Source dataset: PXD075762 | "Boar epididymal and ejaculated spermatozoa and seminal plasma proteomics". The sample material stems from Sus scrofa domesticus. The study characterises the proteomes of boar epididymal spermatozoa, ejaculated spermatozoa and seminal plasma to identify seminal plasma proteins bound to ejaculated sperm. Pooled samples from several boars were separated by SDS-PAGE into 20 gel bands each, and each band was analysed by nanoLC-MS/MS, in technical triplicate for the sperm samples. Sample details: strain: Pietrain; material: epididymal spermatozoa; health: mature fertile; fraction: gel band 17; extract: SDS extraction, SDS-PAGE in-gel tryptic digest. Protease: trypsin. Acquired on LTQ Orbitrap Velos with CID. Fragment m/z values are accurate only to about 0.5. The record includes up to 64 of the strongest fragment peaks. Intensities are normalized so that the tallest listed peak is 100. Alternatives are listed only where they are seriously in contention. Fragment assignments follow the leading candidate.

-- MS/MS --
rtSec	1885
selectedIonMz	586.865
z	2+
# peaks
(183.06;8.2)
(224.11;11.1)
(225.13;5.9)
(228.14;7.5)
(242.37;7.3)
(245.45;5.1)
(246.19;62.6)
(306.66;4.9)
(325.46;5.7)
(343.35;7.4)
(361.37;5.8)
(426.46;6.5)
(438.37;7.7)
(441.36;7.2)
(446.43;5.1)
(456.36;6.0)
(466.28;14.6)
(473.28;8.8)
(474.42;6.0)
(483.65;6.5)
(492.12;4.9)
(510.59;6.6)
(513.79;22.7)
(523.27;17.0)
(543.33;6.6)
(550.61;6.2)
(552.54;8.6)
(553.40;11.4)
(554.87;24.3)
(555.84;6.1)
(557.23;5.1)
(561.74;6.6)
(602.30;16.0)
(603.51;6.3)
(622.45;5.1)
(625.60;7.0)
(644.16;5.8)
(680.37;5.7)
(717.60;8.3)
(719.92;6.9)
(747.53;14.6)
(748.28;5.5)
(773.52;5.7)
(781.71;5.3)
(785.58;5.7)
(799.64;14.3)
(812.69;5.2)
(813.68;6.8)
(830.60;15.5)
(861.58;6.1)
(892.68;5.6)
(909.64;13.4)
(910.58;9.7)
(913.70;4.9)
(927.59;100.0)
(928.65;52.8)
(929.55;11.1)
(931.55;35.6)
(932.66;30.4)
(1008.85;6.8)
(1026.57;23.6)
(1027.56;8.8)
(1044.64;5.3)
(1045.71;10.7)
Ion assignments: 246.19: y2 +VK, 361.37: y3 +D, 602.30: y5 +KL, 717.60: y6 +D, 830.60: y7 +L, 931.55: y8 +T, 466.28: y8++, 1044.64: y9 +L, 523.27: y9++, 242.37: b2 +KL, 927.59: b8, 1026.57: b9 +V, 228.14: y2-H2O, 224.11: b2-H2O, 438.37: b4-H2O, 553.40: b5-H2O, 909.64: b8-H2O, 543.33: a5, 513.79: b9++ or y9-H2O++, 928.65: b8 M+1, 1027.56: b9 M+1
Peptide: KLTLDKLDVK (prob. 0.99)
Monoisotopic mass: 1171.7176 Da | Share of listed intensity explained: 57% | Order not fixed by the main ion series: K6-L7